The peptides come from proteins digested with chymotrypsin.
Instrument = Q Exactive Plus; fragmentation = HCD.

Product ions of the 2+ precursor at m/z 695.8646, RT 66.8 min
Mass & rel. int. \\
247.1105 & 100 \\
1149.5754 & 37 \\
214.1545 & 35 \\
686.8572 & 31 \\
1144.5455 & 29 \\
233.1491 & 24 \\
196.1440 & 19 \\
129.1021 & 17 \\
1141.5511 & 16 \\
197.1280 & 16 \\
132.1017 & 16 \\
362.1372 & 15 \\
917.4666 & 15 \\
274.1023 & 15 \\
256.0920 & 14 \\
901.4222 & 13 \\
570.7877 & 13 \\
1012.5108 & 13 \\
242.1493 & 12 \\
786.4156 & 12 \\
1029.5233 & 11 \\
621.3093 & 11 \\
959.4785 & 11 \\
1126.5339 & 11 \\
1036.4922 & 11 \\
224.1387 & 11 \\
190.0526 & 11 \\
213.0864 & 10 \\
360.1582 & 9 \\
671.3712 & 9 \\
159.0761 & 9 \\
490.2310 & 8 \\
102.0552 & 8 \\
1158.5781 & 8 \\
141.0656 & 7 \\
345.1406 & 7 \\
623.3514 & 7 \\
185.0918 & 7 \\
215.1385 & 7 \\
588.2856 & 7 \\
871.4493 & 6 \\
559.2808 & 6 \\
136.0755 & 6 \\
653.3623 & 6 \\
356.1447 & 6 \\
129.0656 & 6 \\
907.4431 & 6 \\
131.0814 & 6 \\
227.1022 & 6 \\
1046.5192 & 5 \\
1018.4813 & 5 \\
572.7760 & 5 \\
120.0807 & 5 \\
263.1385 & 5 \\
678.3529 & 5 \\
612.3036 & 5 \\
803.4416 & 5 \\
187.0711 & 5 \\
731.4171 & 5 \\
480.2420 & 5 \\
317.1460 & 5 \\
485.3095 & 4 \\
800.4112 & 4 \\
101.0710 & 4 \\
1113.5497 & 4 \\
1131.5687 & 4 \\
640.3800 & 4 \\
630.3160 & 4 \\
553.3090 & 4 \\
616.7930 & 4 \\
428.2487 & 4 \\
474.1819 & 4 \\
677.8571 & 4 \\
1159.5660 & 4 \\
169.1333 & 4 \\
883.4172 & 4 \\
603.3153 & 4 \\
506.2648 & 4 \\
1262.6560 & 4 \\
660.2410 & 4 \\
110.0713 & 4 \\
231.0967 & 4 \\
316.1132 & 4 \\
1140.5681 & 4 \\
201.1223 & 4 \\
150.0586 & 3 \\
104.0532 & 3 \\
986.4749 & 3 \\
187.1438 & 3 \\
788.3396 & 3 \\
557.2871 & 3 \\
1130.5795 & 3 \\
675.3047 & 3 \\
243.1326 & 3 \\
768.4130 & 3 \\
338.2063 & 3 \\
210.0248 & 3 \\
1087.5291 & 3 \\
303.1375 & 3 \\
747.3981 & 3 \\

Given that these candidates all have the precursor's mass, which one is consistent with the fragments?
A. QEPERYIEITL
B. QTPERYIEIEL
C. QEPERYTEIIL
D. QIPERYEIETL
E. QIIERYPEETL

QIIERYPEETL, labeled E. Matched ions (b and y): 5 for A, 5 for B, 3 for C, 8 for D and 12 for E.

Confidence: confident, 99%
Interpreted peaks: {"101.07": "a1", "102.06": "imm. E", "132.10": "y1", "136.08": "imm. Y", "214.15": "a2", "215.14": "y2-18", "224.14": "b2-18", "233.15": "y2", "242.15": "b2", "338.21": "b3-17", "356.14": "int. PEE", "506.26": "b8-18^2", "570.79": "b9-18^2", "588.29": "y5", "621.31": "b10-18^2", "623.35": "b5-17", "630.32": "b10^2", "640.38": "b5", "686.86": "prec-18^2", "786.42": "b6-17", "803.44": "b6", "907.44": "y7", "1012.51": "b8-17", "1018.48": "y8-18", "1036.49": "y8", "1130.58": "a9", "1131.57": "y9-18", "1140.57": "b9-18", "1141.55": "b9-17", "1149.58": "y9", "1158.58": "b9", "1262.66": "y10"}